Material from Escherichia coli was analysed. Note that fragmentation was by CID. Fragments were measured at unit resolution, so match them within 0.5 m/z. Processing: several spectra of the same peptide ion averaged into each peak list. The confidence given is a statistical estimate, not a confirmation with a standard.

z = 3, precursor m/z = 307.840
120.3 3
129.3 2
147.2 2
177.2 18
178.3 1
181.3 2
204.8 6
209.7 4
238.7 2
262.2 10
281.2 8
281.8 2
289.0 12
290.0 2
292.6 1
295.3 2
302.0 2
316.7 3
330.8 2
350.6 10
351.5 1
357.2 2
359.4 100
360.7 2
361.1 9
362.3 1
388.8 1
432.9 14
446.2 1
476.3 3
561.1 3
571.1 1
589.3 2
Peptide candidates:
#1 GFKLDVDK: 99%
Modifications: none
Calculated mass: 920.4967 Da
Intensity explained: 83%
Cleavages seen: 5 of 7
Order taken from the database: K3-L4, D7-K8
Peak annotations:
120.3,imm F
177.2,a2
238.7,y4++
262.2,y2
281.2,b5++
289.0,y7+++
350.6,y6-H2O++ or y6-NH3++
359.4,y6++
361.1,y3
362.3,y3 13C
432.9,y7++
476.3,y4
561.1,b5